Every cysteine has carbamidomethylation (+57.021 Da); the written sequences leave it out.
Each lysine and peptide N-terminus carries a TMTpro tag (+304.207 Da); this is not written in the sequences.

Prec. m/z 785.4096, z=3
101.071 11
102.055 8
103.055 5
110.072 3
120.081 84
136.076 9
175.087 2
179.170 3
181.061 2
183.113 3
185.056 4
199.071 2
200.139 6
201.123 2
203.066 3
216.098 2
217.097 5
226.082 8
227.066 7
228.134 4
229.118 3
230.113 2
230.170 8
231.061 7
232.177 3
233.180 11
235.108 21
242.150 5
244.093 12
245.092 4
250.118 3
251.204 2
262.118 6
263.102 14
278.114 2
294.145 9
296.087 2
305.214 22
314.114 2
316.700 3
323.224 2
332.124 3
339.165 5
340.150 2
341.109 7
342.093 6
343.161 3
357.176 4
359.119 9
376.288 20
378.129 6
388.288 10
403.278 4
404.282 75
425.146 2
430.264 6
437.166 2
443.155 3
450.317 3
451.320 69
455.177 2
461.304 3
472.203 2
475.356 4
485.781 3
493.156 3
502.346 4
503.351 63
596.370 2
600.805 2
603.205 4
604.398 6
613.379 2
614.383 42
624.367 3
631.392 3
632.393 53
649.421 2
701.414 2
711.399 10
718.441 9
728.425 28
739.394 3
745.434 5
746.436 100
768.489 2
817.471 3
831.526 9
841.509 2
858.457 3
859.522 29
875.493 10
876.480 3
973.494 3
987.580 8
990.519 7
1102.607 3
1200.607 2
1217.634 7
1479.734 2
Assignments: {"746.436": "b4", "120.081": "immonium F", "404.282": "b1", "451.320": "y1", "503.351": "b2", "632.393": "b3", "614.383": "y2", "859.522": "b5", "728.425": "y3", "305.214": "tag ion", "235.108": "DF-CO internal", "376.288": "a1", "263.102": "DF internal", "244.093": "EN internal", "101.071": "immonium Q", "711.399": "y3-NH3", "875.493": "y4", "831.526": "a5", "718.441": "a4", "359.119": "QDD internal", "136.076": "immonium Y", "226.082": "EN-H2O internal", "987.580": "b6", "102.055": "immonium E", "231.061": "DD internal", "1217.634": "b8", "990.519": "y5", "262.118": "FN internal", "200.139": "NL-CO internal", "378.129": "DDF internal", "604.398": "a3", "242.150": "LQ internal", "339.165": "ENL-H2O internal", "475.356": "a2", "228.134": "NL internal", "357.176": "ENL internal", "250.118": "NY-CO internal", "343.161": "VEN internal", "229.118": "VE internal", "203.066": "DD-CO internal", "493.156": "DDFD internal", "973.494": "y5-NH3", "1102.607": "b7", "201.123": "VE-CO internal", "1200.607": "b8-NH3", "1479.734": "b10", "596.370": "y2-H2O", "472.203": "LQDD internal", "841.509": "b5-H2O", "216.098": "EN-CO internal", "278.114": "NY internal"}
Best hit: VVENLQDDFDFNYK, 0.99
Chemical formula: C95[13C]14H162N20[15N]4O33
Theoretical neutral mass: 2353.2087 Da
Mass error: -0.7 ppm
Bond coverage: 13 of 13
Protein: Signal transducer and activator of transcription 3 (STAT3, P40763)
Position in protein: 164-177
Protein's organism: Homo sapiens
Observed mass: 2353.207 Da
Stretches of unproven order: none

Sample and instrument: Sample origin: Homo sapiens. The sample: strain: HEK293; material: cells; fraction: 8. The enzyme used for digestion was trypsin. Peptides were fragmented with HCD and the spectra were recorded on Q Exactive.